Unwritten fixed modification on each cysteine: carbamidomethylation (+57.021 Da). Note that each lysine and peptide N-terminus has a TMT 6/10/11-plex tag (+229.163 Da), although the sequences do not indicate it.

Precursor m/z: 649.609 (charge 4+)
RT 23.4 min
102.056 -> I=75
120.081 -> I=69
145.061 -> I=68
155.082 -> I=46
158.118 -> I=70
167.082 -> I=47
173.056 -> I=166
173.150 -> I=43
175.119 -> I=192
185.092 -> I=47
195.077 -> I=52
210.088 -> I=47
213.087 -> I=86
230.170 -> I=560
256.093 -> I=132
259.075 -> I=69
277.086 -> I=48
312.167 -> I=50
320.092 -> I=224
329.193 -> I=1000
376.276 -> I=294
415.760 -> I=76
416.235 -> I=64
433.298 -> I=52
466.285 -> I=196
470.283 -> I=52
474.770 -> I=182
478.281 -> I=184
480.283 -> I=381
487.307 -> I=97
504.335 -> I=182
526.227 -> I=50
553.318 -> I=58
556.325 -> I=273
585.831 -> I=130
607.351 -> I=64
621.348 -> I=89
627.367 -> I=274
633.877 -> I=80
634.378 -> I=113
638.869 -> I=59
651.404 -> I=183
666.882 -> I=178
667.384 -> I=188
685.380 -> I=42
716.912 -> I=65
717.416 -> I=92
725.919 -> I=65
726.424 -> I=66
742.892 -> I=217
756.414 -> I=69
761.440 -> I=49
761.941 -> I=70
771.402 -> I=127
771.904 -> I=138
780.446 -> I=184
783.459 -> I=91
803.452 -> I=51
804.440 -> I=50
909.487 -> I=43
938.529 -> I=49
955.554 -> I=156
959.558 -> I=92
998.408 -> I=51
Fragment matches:
mz,ion
175.119,y1
329.193,y3
955.554,y7
478.281,y7 2+
556.325,y9 2+
416.235,b2
415.760,b4 2+
959.558,b5
480.283,b5 2+
585.831,b8 2+
621.348,b9 2+
685.380,b11 2+
742.892,b12 2+
771.402,b13 2+
756.414,b18 3+
312.167,y3-NH3
938.529,y7-NH3
627.367,internal-PGKD
102.056,immonium E
230.170,whole tag
771.904,b13 2+ isotope
Peptide candidates:
- GEKGEPGGAGADGVPGKDGPR (0.99)
Chemical formula: C102[13C]12H186N29[15N]3O36
Intensity explained: 51%
Cleavages seen: 11 of 20
From protein: Collagen alpha-1(III) chain (Col3a1, P08121)
Residues: 740-760
Precursor neutral mass: 2594.407 Da

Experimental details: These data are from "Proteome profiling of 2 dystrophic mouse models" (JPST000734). Sample origin: Mus musculus. Experimental condition: strain: C57BL/6 background; material: tibialis anterior muscle; health: mixed: healthy and Duchenne muscular dystrophy models; time: 16 weeks of age; multiplexed genotypes: wild type, mdx, mdx52 (3 mice each); fraction: IEF fraction 64. The peptides result from digestion with trypsin. For these measurements the instrument was Q Exactive and fragmentation was done by HCD.